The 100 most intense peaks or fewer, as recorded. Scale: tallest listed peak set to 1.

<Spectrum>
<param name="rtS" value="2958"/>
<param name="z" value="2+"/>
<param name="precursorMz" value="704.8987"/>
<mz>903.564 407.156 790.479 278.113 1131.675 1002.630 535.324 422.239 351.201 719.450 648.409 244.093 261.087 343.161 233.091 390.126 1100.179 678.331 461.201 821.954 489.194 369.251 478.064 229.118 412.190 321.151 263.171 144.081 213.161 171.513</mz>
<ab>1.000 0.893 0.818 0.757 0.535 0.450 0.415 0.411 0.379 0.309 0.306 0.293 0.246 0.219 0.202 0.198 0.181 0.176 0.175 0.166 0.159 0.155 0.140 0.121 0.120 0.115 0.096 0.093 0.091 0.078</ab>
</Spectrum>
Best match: YNEVLAAILAFGK
Est. probability: 99%
Modified residues: none
Elemental formula: C67H105N15O18
Monoisotopic mass: 1407.7762 Da
Bonds covered: 9 of 12
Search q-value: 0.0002
Observed mass: 1407.783 Da
Peak labels: 351.201 = y3, 422.239 = y4, 535.324 = y5, 648.409 = y6, 719.450 = y7, 790.479 = y8, 903.564 = y9, 1002.630 = y10, 1131.675 = y11, 278.113 = b2, 407.156 = b3, 261.087 = b2-NH3, 390.126 = b3-NH3, 489.194 = b4-NH3, 213.161 = internal VL, 229.118 = internal EV, 244.093 = internal NE, 343.161 = internal NEV, 369.251 = internal LAAI

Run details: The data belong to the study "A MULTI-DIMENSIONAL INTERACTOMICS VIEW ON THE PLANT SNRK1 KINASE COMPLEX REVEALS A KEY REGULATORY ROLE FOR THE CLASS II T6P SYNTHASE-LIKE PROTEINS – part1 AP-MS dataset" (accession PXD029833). The sample was obtained from Arabidopsis thaliana. GSrhino tag affinity purification on IgG magnetic beads from total protein extracts (some with DSP cross-linking or digitonin, or TAP), on-bead or in-solution Trypsin/Lys-C digestion, label-free LC-MS/MS on LTQ Orbitrap Velos or Q Exactive. Enzyme used for proteolysis: trypsin.